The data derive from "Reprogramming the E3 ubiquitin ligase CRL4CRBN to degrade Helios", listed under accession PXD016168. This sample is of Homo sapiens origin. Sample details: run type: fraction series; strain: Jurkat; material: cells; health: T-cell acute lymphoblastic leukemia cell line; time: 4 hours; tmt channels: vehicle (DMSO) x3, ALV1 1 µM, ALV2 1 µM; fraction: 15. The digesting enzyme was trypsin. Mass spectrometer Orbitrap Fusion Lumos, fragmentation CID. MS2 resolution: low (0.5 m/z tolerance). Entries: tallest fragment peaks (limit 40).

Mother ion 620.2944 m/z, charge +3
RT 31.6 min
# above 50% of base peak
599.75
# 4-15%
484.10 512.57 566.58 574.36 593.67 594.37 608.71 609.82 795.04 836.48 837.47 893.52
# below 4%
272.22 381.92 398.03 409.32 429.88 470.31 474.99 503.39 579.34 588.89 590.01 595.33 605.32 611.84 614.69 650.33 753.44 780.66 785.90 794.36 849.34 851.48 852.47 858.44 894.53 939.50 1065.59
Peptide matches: no confident match